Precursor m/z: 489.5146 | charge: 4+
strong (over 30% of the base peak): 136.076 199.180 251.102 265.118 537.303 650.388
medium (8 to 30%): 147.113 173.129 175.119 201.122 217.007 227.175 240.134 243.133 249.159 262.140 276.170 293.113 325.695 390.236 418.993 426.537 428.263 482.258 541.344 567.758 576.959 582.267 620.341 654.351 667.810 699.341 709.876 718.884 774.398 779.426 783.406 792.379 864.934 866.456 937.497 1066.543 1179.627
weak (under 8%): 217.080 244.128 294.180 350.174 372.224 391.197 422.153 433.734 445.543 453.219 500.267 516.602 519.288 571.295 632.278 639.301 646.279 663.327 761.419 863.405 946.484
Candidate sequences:
1) LIYEEKLEASELFKDK (very strong, 99%)
Mods: none; Chemical formula: C90H143N19O29; Calculated mass: 1954.0299 Da; Mass error: -0.3 ppm; Share of listed intensity explained: 67%; Bond coverage: 14 of 15; Source protein: Unconventional myosin-Ib (Myo1b, P46735); Protein positions: 907-922; Species: Mus musculus; Measured neutral mass: 1954.029 Da
Ions assigned: Imm-Y = 136.076 | y1 = 147.113 | a2 = 199.180 | int(SE) = 217.080 | b2 = 227.175 | int(LE) = 243.133 | y2-H2O = 244.128 | y2 = 262.140 | int(YE-CO) = 265.118 | int(FK) = 276.170 | int(YE) = 293.113 | y5++ = 325.695 | b3-H2O = 372.224 | b3 = 390.236 | int(FKD) = 391.197 | int(YEE) = 422.153 | y7++ = 433.734 | int(EEKL) = 500.267 | b4 = 519.288 | y4 = 537.303 | y14+++ = 576.959 | y5 = 650.388 | y11++ = 654.351 | b12++ = 709.876 | y12++ = 718.884 | y6-H2O = 761.419 | b13-H2O++ = 774.398 | y6 = 779.426 | b13++ = 783.406 | y14++ = 864.934 | y7 = 866.456 | y8 = 937.497 | y9 = 1066.543 | y10 = 1179.627

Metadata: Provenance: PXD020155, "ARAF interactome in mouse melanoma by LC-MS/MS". Sample from Mus musculus. NP40 lysis; anti-ARAF immunoprecipitation with protein-A magnetic beads; on-bead trypsin/LysC digestion; C18 StageTip desalting; nanoLC on a 50 cm C18 column; Q Exactive HF-X, data-dependent top-20 HCD, label-free. The digestion used trypsin. Fragmentation by HCD; spectra measured on Q Exactive HF-X.